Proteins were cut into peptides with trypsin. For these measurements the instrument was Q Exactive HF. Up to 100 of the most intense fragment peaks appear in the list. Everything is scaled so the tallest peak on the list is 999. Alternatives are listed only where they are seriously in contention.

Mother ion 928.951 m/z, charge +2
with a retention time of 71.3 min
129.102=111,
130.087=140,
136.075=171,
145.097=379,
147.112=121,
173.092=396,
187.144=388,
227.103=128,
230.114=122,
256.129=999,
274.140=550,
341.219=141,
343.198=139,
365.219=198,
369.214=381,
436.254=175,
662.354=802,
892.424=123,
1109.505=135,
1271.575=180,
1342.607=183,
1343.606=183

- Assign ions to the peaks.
  147.112,y_1 +K
365.219,y_3 +FA
436.254,y_4 +A
662.354,y_6 +PE
892.424,y_8 +ET
1271.575,y_11 +YTD
1342.607,y_12 +A
173.092,b_2 +TA
274.140,b_3 +T
129.102,y_1-H2O
130.087,y_1-NH3
256.129,b_3-H2O
369.214,b_4-H2O
145.097,a_2
227.103,internal PE
343.198,internal TIQ
136.075,Imm-Y
1343.606,y_12 iso1

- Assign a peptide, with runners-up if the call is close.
  * TATIQAYTDETPEAFAK (prob. 99%)

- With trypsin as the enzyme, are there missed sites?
  Missed cleavages: none.